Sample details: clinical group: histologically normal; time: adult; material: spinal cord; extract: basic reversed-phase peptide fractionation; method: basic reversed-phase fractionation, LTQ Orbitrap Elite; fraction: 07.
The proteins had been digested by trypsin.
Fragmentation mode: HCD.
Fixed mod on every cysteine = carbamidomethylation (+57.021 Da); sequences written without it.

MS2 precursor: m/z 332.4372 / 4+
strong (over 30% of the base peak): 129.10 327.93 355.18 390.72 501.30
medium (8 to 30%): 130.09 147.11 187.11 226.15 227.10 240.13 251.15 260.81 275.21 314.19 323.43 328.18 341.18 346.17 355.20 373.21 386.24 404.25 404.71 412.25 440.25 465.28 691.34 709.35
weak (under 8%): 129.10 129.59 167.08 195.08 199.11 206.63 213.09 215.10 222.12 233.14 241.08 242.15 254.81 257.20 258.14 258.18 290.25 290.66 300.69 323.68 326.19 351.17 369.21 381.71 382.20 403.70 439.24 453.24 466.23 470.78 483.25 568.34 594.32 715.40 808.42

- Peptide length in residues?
  Residue count: 11.

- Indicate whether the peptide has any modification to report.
  No modification to report.

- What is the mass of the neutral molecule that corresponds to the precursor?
  1325.720 Da; that is (m/z − 1.00728) times 4.

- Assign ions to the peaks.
  * 129.10 = y1-H2O
* 129.59 = y2-NH3(2+)
* 130.09 = y1-NH3
* 147.11 = y1
* 187.11 = int DV-CO
* 199.11 = int PE-CO
* 215.10 = int DV
* 226.15 = int KP
* 227.10 = int PE
* 240.13 = int EK-H2O
* 241.08 = b2-H2O
* 242.15 = y4-H2O(2+)
* 251.15 = y4(2+)
* 257.20 = y2-H2O
* 258.14 = int EK
* 258.18 = y2-NH3
* 275.21 = y2
* 300.69 = y5(2+)
* 314.19 = y8(3+)
* 327.93 = p-H2O(4+)
* 328.18 = p-H2O(4+) M+1
* 341.18 = int PKD
* 355.18 = b6-H2O(2+)
* 355.20 = int EKP
* 386.24 = y3-H2O
* 404.25 = y3
* 404.71 = b7-H2O(2+)
* 440.25 = int PKDV
* 453.24 = b8-H2O(2+)
* 466.23 = b4-H2O
* 470.78 = y8(2+)
* 501.30 = y4
* 594.32 = b5-H2O
* 709.35 = b6-H2O
* 715.40 = y6
* 808.42 = b7-H2O

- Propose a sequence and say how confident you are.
  EEKPKDVPEKK
Confidence in the match: 0.99